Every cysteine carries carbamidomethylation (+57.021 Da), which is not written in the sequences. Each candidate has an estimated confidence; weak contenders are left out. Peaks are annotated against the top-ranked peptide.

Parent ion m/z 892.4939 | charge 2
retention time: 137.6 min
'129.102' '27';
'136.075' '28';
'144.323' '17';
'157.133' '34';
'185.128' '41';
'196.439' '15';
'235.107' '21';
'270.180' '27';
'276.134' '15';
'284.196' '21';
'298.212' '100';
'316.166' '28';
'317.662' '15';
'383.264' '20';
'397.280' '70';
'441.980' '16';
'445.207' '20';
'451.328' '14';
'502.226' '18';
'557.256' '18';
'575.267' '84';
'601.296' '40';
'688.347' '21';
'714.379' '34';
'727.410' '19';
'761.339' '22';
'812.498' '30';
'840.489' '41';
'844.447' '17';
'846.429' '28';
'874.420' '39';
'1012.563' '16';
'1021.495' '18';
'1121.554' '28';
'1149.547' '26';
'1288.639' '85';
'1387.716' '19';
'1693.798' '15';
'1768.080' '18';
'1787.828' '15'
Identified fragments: y1-H2O at 129.102 | a2 at 157.133 | b2 at 185.128 | GVI internal at 270.180 | b3 at 298.212 | PFA internal at 316.166 | b4 at 397.280 | PFAE internal at 445.207 | PFAEG internal at 502.226 | y5-H2O at 557.256 | y5 at 575.267 | PFAEGV internal at 601.296 | y6 at 688.347 | y8 at 844.447 | y12 at 1288.639 | y13 at 1387.716
Likeliest peptide: ALIVVPFAEGVIPDESK
Probability: 90%
Chemical formula: C83H134N18O25
Precursor error: -2.0 ppm
Protein match: Serine and arginine rich splicing factor 11 (SRSF11, A0A671Z3N8)
Species: Sparus aurata
Observed mass: 1782.973 Da
Order not shown by the fragments: A1-L2, P6-E9, G10-V11, P13-K17

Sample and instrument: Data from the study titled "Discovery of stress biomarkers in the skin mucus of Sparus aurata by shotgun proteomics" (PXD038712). Derived from Sparus aurata. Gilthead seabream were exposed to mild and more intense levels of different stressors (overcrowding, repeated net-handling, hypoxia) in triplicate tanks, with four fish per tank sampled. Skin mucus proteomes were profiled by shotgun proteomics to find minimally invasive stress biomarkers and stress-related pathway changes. Recorded for this sample: material: skin mucus; treatment: hypoxia. The peptides result from digestion with trypsin. The experiment used Q Exactive as its mass spectrometer.